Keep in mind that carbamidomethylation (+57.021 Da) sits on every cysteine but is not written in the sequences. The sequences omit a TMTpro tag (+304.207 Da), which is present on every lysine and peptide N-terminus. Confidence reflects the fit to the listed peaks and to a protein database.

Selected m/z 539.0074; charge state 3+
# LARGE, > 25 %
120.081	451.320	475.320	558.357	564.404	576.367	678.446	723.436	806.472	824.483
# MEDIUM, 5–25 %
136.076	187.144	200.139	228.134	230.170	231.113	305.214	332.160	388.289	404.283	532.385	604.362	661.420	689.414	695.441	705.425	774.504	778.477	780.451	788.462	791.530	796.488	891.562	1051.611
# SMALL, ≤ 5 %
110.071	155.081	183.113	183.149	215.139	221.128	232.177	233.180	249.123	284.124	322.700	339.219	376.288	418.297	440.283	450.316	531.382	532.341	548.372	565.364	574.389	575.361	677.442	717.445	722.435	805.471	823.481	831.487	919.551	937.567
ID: VATFTINIK [confident]
Monoisotopic mass: 1614.0002 Da
Error: +0.1 ppm
Share of listed intensity explained: 83%
Cleavages seen: 8 of 8
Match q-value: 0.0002
Precursor neutral mass: 1614.000 Da
Fragment annotation:
* 451.32 = y1
* 806.47 = b5-18
* 576.37 = b3
* 824.48 = b5
* 120.08 = Imm-F
* 723.44 = b4
* 678.45 = y3
* 475.32 = b2
* 564.40 = y2
* 558.36 = b3-18
* 404.28 = b1
* 661.42 = y3-17
* 705.43 = b4-18
* 200.14 = internal IN-28
* 305.21 = tag ion
* 187.14 = internal TI-28
* 695.44 = a4
* 231.11 = internal TF-18
* 228.13 = internal IN
* 1051.61 = b7
* 796.49 = a5
* 774.50 = y4-17
* 791.53 = y4
* 376.29 = a1
* 221.13 = internal TF-28
* 548.37 = a3
* 919.55 = b6-18
* 937.57 = b6
* 215.14 = internal TI
* 249.12 = internal TF

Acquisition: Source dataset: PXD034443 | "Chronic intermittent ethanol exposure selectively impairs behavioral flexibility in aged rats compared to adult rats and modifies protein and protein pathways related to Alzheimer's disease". The sample was obtained from Rattus norvegicus. The sample: material: hippocampus; time: young adult (8 weeks old at start); tmt mix: ethanol gavage and water gavage rats; fraction: 21. For digestion, trypsin was used. Acquisition was done on Q Exactive HF.